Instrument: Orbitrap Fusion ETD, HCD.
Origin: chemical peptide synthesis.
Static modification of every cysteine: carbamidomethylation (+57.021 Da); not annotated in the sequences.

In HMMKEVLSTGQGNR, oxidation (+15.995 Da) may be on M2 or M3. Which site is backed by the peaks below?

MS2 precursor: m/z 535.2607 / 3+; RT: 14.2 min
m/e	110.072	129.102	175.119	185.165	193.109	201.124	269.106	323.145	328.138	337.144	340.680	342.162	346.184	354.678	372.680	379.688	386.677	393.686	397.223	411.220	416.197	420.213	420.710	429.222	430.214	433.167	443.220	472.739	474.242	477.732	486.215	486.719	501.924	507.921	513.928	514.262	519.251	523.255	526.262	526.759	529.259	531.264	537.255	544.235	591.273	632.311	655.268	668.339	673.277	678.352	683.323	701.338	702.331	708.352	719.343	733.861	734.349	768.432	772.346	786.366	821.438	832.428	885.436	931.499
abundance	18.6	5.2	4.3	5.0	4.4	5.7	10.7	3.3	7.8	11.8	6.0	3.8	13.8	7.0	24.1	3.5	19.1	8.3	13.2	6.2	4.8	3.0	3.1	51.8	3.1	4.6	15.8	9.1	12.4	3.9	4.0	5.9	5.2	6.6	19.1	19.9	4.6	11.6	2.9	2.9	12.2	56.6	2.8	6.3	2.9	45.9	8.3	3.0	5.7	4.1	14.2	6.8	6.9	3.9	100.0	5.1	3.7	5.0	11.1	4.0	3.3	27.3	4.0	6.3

The site of modification is M3; the peptide is HMM[Oxidation]KEVLSTGQGNR. Ion(s) b2 at 269.106 and y12^2+ at 668.339: match for M3, no match for M2.

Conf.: very strong, 98%
Labelled peaks:
110.072: immonium H
175.119: y1
201.124: int LS
269.106: b2
328.138: b5-H2O^2+
337.144: b5^2+
346.184: y3
386.677: b6^2+
443.220: b7^2+
474.242: y4
477.732: b8-H2O^2+
513.928: parent-CH4SO^3+
514.262: parent-CH4SO^3+ iso1
529.259: parent-H2O^3+
531.264: y5
537.255: b9^2+
544.235: b4
632.311: y6
655.268: b5-H2O
668.339: y12^2+
673.277: b5
701.338: y7-H2O
708.352: b6-CH4SO
719.343: y7
733.861: y13^2+
772.346: b6
821.438: b7-CH4SO
832.428: y8
885.436: b7
931.499: y9